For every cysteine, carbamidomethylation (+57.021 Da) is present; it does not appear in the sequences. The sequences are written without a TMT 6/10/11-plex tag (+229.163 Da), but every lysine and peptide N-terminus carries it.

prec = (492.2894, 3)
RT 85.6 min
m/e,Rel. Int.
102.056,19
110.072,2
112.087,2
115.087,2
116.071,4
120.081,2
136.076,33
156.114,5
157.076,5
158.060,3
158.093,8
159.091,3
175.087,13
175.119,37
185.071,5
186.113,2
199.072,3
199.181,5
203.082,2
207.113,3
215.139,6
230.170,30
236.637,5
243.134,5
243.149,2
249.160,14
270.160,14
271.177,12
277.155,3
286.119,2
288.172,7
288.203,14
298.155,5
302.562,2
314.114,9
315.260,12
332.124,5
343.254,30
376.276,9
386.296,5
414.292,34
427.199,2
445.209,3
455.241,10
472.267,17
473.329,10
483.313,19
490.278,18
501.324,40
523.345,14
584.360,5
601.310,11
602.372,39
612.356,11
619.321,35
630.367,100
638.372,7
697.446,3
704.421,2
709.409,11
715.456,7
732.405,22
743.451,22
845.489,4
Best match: LASELLEW(+15.99)IR, probability 0.90
Elemental formula: C65[13C]4H112N15[15N]O19
Precursor mass error: +4.7 ppm
Share of listed intensity explained: 74%
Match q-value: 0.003
Residues the ladder does not order: none
Explained peaks: 102.056 imm E | 112.087 imm R-NH3 | 158.093 y1-NH3 | 159.091 imm W | 175.119 y1 | 215.139 int(EL-CO) | 230.170 intact tag | 243.134 int(EL) | 271.177 y2-NH3 | 288.203 y2 | 314.114 int(EW(+15.99)-H2O) | 315.260 a1 | 332.124 int(EW(+15.99)) | 343.254 b1 | 386.296 a2 | 414.292 b2 | 427.199 int(LEW(+15.99)-H2O) | 445.209 int(LEW(+15.99)) | 472.267 y3-H2O | 473.329 a3 | 483.313 b3-H2O | 490.278 y3 | 501.324 b3 | 601.310 y4-H2O | 602.372 a4 | 612.356 b4-H2O | 619.321 y4 | 630.367 b4 | 715.456 a5 | 732.405 y5 | 743.451 b5 | 845.489 y6

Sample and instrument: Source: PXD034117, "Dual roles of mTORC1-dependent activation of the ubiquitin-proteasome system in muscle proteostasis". Species: Mus musculus. The proteins underwent trypsin digestion. Acquisition was done on Q Exactive HF.